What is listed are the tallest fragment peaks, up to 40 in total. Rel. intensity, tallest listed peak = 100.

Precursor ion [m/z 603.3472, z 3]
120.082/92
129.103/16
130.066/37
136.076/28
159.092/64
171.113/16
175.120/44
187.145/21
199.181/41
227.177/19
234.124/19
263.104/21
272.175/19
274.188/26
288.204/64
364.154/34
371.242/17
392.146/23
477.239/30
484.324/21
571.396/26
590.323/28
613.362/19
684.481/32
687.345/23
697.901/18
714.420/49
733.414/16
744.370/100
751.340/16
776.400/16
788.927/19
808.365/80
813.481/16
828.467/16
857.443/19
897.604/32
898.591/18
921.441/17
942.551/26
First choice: LTQAWSSHNVLALLVR - 99%
Chemical formula: C82H134N24O22
Monoisotopic mass: 1807.0105 Da
Bond coverage: 8 of 15
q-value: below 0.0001
Ion assignments:
175.120 → y1
274.188 → y2
571.396 → y5
684.481 → y6
897.604 → y8
697.901 → y12^2
733.414 → y13^2
687.345 → b6
788.927 → y14-NH3^2
187.145 → a2
159.092 → immonium W

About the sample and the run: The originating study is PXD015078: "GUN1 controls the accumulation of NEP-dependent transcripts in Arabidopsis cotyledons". The sample originates from Arabidopsis thaliana. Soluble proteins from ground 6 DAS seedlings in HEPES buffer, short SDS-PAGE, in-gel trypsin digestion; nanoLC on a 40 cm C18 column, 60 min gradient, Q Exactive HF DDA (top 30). Digest: trypsin.